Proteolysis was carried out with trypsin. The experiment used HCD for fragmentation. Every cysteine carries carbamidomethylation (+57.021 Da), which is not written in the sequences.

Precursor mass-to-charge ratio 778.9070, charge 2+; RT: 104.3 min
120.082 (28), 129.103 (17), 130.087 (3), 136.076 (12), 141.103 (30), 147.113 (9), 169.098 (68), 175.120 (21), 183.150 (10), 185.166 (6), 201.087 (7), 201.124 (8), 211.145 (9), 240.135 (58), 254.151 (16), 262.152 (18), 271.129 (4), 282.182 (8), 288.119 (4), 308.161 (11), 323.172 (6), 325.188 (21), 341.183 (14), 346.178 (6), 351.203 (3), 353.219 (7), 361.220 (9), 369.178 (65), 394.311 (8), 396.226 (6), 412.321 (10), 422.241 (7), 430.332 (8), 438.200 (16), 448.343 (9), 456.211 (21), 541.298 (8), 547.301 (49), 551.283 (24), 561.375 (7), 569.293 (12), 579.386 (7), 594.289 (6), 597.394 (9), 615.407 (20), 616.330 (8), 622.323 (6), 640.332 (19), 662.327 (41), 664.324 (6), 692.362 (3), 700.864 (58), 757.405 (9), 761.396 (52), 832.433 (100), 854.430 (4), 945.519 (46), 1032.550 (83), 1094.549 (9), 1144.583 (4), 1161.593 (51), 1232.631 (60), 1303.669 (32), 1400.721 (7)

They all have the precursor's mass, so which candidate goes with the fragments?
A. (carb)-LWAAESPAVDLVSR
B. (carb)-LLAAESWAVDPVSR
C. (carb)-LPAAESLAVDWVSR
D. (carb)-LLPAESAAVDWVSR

The answer is C.

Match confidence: 99%
Marked peaks:
mz,ion
129.103,a1
141.103,PA-28 internal
169.098,PA internal
175.120,y1
201.087,AE internal
201.124,SL internal
240.135,PAA internal
254.151,b2
262.152,y2
288.119,AES internal
325.188,b3
361.220,y3
369.178,PAAE internal
396.226,b4
456.211,PAAES internal
547.301,y4
569.293,PAAESL internal
594.289,b6-18
662.327,y5
700.864,y13^2+
761.396,y6
832.433,y7
945.519,y8
1032.550,y9
1161.593,y10
1232.631,y11
1303.669,y12
1400.721,y13